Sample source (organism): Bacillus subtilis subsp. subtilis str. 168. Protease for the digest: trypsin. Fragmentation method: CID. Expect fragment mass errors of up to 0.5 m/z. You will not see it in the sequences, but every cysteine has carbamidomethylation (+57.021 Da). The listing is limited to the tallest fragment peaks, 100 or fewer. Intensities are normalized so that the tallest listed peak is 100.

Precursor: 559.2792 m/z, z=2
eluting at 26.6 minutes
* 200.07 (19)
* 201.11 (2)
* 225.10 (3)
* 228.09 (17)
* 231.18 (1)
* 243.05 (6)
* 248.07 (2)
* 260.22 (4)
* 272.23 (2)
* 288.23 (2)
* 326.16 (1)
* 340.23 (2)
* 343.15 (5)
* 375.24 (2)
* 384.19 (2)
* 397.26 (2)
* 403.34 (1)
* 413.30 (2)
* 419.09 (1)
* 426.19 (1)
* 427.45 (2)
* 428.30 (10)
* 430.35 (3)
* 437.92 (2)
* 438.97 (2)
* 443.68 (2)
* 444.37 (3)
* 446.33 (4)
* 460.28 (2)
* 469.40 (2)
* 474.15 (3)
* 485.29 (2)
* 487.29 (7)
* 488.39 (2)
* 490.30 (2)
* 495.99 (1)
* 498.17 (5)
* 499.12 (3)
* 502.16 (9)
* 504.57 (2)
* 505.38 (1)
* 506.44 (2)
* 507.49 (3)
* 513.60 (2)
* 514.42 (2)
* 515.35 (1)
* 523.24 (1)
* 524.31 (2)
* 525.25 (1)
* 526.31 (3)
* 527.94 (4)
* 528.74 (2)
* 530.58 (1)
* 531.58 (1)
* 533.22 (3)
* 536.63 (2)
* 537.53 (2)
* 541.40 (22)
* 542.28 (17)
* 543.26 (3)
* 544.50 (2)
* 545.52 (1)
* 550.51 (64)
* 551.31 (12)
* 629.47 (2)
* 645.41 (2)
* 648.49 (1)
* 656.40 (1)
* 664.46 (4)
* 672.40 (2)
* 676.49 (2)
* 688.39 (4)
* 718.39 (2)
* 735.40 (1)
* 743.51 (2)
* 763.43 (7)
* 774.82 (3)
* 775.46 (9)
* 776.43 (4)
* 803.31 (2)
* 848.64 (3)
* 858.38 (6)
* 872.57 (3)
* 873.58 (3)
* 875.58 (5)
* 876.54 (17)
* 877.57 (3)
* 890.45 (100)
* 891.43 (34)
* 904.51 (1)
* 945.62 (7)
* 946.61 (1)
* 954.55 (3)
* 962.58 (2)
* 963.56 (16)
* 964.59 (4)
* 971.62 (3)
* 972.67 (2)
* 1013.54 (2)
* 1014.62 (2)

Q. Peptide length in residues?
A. 10 residues.

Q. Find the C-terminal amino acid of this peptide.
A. K, that is, lysine.

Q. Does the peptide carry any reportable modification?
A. Modifications to report: none.

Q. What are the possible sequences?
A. {"NIDSNQADLK": "99%"}

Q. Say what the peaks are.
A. y8 890.45 | prec-18^2 550.51 | y8+i 891.43 | a2 200.07 | b2 228.09 | y4-18 428.30 | y7 775.46 | y9^2 502.16 | b8 858.38 | b3 343.15 | y7+i 776.43 | y2 260.22 | y6 688.39 | y4 446.33 | b5-18 526.31 | b4 430.35 | y3 375.24

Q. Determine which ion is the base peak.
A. The annotation at m/z 890.45 is y8, which stands for the last 8 residues (DSNQADLK), charge 1+.

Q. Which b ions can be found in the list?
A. b2, b3, b4 and b8.